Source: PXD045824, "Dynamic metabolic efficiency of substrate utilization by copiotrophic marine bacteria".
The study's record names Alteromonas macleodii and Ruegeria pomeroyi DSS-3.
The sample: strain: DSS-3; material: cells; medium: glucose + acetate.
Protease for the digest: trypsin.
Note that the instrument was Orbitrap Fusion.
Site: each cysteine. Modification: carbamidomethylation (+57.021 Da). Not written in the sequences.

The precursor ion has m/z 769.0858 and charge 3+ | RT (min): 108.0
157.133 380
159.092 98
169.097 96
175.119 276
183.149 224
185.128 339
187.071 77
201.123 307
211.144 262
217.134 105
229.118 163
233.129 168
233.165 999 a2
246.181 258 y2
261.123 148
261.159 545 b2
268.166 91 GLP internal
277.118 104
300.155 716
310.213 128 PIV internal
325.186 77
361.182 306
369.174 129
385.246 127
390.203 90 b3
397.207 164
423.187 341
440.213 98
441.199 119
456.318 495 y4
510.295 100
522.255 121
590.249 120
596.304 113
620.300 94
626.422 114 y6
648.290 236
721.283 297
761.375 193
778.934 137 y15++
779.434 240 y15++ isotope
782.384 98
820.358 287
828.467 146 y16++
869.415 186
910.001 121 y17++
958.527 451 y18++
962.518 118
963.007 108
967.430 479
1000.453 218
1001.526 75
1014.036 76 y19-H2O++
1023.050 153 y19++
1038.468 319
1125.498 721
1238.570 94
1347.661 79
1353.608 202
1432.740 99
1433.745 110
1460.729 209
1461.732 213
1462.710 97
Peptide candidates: {"LFEPYVTTRDEGTGLGLPIVK": "90%"}
Chemical formula: C106H169N25O32
Calculated mass: 2304.2365 Da
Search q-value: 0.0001
Source protein: histidine kinase (ntrY, Q5LRN9)
Location: 684-704
Organism: Ruegeria pomeroyi
Precursor neutral mass: 2304.236 Da
Order not shown by the fragments: L1-F2, T7-L15, G16-L17, P18-I19, V20-K21